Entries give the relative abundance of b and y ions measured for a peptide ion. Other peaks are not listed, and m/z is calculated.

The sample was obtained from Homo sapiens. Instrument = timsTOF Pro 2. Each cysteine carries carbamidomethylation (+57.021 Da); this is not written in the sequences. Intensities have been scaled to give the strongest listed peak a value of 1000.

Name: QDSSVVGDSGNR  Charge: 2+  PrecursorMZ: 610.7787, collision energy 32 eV
605.264 [1000] y6;
803.401 [735] y8;
704.332 [520] y7;
433.215 [461] y4;
977.465 [441] y10;
890.433 [343] y9

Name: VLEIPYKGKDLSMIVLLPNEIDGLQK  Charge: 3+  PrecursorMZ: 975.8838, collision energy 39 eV
900.521 [1000] b16(2+);
794.444 [658] b14(2+);
957.063 [584] b17(2+);
1013.526 [484] y9;
445.277 [460] y4;
342.202 [397] b3;
843.979 [385] b15(2+);
673.388 [379] y6;
1241.187 [360] b22(2+);
900.519 [317] b8;
455.286 [292] b4;
1126.610 [292] y10;
1239.694 [137] y11

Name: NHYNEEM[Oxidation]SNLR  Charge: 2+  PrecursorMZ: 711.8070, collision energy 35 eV
529.215 [1000] b4;
252.109 [901] b2;
636.313 [838] y5;
765.356 [729] y6;
658.258 [567] b5;
787.301 [522] b6;
1008.441 [450] y8;
1171.505 [387] y9;
894.399 [342] y7;
415.172 [333] b3;
402.246 [243] y3

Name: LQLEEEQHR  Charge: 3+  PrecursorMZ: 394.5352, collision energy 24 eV
698.322 [1000] y5;
440.236 [709] y3;
827.364 [709] y6;
349.664 [613] y5(2+);
312.178 [516] y2;
470.728 [497] y7(2+);
534.757 [452] y8(2+);
569.279 [174] y4;
940.448 [65] y7

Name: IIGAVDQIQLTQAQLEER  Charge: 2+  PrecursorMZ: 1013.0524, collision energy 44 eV
454.302 [1000] b5;
355.234 [949] b4;
433.204 [949] y3;
674.347 [906] y5;
873.442 [872] y7;
1351.758 [778] b13;
546.288 [667] y4;
938.531 [590] b9;
810.472 [573] b8;
1328.717 [539] y11;
697.388 [530] b7;
745.384 [461] y6;
1456.775 [410] y12;
974.490 [393] y8;
304.162 [299] y2;
1152.662 [299] b11;
569.329 [205] b6;
1215.633 [197] y10;
1051.615 [188] b10;
1087.574 [94] y9

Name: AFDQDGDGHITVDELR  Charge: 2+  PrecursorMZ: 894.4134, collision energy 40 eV
732.389 [1000] y6;
631.341 [380] y5;
845.473 [229] y7;
334.140 [220] b3;
577.225 [214] b5;
1056.438 [211] b10;
532.273 [199] y4;
806.295 [184] b8;
1371.581 [184] b13;
943.354 [160] b9;
634.247 [157] b6;
1256.554 [157] b12;
982.532 [148] y8;
1211.601 [136] y11;
417.246 [119] y3;
1039.553 [113] y9;
1157.486 [89] b11;
1613.708 [83] b15;
288.203 [80] y2;
1454.687 [65] y13;
749.274 [45] b7

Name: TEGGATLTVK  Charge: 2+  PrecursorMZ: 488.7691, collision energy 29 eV
746.441 [1000] y8;
561.361 [153] y5;
231.098 [149] b2;
460.313 [120] y4;
632.398 [109] y6;
347.229 [108] y3;
689.419 [90] y7;
875.483 [84] y9;
288.119 [81] b3;
630.309 [78] b7

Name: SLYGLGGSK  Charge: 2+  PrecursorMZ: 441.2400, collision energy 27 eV
681.357 [1000] y7;
518.293 [585] y6;
348.188 [151] y4;
461.272 [129] y5;
291.166 [61] y3;
234.145 [45] y2;
794.441 [23] y8;
421.208 [17] b4;
648.335 [10] b7;
364.187 [7] b3;
534.292 [5] b5

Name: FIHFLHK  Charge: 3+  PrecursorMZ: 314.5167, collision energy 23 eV
681.383 [1000] y5;
341.195 [973] y5(2+);
398.219 [928] b3;
397.256 [712] y3;
284.172 [640] y2;
544.324 [432] y4

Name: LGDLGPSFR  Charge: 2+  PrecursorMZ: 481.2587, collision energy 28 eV
563.294 [1000] y5;
286.140 [444] b3;
676.378 [304] y6;
848.426 [196] y8;
409.219 [171] y3;
322.187 [154] y2;
506.272 [147] y4;
791.405 [131] y7;
456.245 [72] b5;
640.330 [56] b7

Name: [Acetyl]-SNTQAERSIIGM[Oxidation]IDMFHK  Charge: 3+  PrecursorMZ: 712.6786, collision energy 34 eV
832.418 [1000] y14(2+);
1029.496 [880] b9;
790.392 [712] y6;
677.308 [704] y5;
916.412 [640] b8;
946.971 [600] y16(2+);
473.199 [552] b4;
562.281 [552] y4;
469.217 [520] y7(2+);
600.304 [496] b11(2+);
994.448 [464] y8;
1107.533 [344] y9;
995.461 [336] b17(2+);
896.448 [304] y15(2+);
796.900 [280] y13(2+)